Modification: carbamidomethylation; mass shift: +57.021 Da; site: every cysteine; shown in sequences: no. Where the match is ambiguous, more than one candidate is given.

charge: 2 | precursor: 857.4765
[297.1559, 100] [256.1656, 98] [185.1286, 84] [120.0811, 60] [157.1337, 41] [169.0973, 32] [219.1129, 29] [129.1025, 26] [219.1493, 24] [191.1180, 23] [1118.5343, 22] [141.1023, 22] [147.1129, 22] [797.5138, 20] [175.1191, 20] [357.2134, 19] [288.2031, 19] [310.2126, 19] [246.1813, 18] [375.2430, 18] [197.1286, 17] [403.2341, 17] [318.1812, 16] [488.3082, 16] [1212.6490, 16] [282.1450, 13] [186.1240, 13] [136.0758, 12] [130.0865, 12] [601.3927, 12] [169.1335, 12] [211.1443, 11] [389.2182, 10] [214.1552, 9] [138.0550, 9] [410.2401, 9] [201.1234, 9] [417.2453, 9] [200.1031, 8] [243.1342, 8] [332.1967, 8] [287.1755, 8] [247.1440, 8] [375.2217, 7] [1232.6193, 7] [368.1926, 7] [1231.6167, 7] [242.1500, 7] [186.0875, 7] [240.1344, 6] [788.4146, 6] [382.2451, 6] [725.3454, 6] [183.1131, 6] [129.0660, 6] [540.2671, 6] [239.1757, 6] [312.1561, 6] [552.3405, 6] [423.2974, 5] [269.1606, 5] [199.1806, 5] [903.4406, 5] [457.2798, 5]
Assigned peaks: [(120.0811, "Imm-F"), (129.1025, "y1-H2O"), (130.0865, "y1-NH3"), (147.1129, "y1"), (157.1337, "a2"), (169.1335, "PV-CO internal"), (185.1286, "b2"), (186.0875, "GQ internal"), (191.1180, "AF-CO internal"), (197.1286, "PV internal"), (219.1129, "AF internal"), (219.1493, "FV-CO internal"), (243.1342, "IE internal"), (246.1813, "y2"), (247.1440, "FV internal"), (256.1656, "b3"), (310.2126, "PVL internal"), (312.1561, "DPV internal"), (318.1812, "AFV internal"), (332.1967, "LAF internal"), (357.2134, "y3-H2O"), (375.2217, "y3"), (403.2341, "b4"), (423.2974, "PVLI internal"), (488.3082, "y4"), (552.3405, "PVLIE internal"), (601.3927, "y5"), (797.5138, "y7"), (1212.6490, "y11")]
Top candidate: ALAFVGQDDPVLIEVK
ID confidence: 99%
Modified residues: none; Precursor error: +2.1 ppm; Explained intensity: 59%; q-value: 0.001; Cleavage: one end was not made by the enzyme

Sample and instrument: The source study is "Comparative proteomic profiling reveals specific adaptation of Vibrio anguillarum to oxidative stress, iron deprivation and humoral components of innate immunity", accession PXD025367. Recorded for this sample: organism: Vibrio anguillarum. Digestion of the proteins employed trypsin. Acquisition details: instrument Q Exactive, fragmentation HCD.